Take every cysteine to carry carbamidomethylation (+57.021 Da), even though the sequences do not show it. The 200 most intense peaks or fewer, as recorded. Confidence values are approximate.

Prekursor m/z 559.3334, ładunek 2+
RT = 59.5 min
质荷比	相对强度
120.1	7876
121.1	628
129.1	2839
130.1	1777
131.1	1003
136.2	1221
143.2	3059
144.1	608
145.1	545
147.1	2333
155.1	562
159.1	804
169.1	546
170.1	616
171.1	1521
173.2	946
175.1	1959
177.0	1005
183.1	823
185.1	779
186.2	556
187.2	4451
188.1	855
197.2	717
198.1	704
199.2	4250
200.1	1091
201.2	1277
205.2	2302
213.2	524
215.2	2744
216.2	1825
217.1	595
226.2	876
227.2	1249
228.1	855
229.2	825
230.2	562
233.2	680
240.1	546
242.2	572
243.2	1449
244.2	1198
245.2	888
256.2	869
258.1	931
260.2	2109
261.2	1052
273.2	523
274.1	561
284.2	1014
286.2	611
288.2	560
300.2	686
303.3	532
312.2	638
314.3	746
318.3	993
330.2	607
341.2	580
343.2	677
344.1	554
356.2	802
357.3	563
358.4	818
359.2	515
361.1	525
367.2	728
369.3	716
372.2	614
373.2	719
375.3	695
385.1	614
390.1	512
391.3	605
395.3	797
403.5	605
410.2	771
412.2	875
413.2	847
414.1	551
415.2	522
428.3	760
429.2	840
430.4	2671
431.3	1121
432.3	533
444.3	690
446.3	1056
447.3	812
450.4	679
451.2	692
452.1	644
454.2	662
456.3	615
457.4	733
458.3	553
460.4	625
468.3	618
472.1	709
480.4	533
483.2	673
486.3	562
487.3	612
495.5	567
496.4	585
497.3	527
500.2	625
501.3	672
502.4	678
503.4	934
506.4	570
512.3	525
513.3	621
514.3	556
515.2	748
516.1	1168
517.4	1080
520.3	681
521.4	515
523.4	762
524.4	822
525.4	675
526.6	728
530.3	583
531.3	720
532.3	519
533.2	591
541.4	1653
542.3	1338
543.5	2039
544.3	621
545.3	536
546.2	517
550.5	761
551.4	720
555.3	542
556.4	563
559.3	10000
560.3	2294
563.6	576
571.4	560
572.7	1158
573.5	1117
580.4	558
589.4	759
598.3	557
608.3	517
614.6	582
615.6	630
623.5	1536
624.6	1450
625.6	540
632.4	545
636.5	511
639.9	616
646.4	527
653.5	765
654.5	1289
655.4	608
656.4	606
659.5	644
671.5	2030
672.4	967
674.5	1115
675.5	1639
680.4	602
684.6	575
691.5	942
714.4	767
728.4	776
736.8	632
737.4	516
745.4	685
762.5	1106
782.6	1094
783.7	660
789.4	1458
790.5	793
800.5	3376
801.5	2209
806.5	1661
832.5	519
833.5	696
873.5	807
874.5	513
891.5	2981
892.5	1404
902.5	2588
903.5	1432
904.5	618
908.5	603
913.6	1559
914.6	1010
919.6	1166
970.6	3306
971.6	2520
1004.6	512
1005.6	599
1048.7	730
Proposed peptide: FGLEQIGLIK [very high, 99%]
Elemental formula: C53H88N12O14; Calculated mass: 1116.6543 Da; Error: -1.8 ppm; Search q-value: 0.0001; Residues the ladder does not order: none
Peak labels:
129.1  y1-H2O
147.1  y1
177.0  a2
187.2  b2-H2O
205.2  b2
242.2  y2-H2O
243.2  y2-NH3
260.2  y2
300.2  b3-H2O
318.3  b3
356.2  y3-NH3
429.2  b4-H2O
430.4  y4
543.5  y5
544.3  y5 iso1
550.5  p-H2O++
654.5  y6-NH3
655.4  y6-NH3 iso1
671.5  y6
672.4  y6 iso1
728.4  b7-NH3
745.4  b7
800.5  y7
801.5  y7 iso1
913.6  y8
914.6  y8 iso1
970.6  y9

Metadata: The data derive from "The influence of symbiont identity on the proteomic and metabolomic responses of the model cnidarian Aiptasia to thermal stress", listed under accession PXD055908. The biological material was derived from Exaiptasia diaphana. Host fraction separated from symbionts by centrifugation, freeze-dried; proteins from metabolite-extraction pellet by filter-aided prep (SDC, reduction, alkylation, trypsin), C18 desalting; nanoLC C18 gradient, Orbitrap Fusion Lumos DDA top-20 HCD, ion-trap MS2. Recorded for this sample: material: host tissue fraction (symbionts removed). Protein cleavage by trypsin. Run on Orbitrap Fusion Lumos, fragmented with HCD. Expect fragment mass errors of up to 0.5 m/z.